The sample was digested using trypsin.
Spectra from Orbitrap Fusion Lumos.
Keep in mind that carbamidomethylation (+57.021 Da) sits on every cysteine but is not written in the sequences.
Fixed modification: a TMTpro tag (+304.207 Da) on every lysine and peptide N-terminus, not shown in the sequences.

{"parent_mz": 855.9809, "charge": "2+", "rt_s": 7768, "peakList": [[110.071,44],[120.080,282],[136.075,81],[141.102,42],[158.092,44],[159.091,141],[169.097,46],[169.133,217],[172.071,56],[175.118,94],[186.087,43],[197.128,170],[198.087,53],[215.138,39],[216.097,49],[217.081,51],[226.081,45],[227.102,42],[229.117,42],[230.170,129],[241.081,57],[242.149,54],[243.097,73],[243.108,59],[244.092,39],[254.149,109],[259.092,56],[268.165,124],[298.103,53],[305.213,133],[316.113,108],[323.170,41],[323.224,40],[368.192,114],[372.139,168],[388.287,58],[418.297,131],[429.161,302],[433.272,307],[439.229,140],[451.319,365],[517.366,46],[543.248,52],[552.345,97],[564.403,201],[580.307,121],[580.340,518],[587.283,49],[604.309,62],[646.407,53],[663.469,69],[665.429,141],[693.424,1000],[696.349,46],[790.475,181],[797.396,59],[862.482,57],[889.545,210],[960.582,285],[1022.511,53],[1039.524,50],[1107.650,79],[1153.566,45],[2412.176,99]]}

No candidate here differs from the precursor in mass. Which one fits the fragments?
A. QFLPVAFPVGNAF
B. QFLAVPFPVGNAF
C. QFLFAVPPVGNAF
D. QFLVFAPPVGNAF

QFLPVAFPVGNAF, choice A. Matches (b and y ions) = 8 for A, 6 for B, 5 for C and 5 for D.

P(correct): 99%
Peaks accounted for: 604.31 = y6; 433.27 = b1 +Q; 580.34 = b2 +F; 693.42 = b3 +L; 790.48 = b4 +P; 889.55 = b5 +V; 960.58 = b6 +A; 1107.65 = b7 +F; 587.28 = y6-NH3; 552.35 = a2; 665.43 = a3; 158.09 = internal NA-CO; 169.13 = internal PV-CO; 172.07 = internal GN; 186.09 = internal NA; 197.13 = internal PV; 243.11 = internal GNA; 254.15 = internal PVG; 268.17 = internal PVA; 368.19 = internal PVGN; 439.23 = internal PVGNA; 120.08 = immonium F; 305.21 = intact tag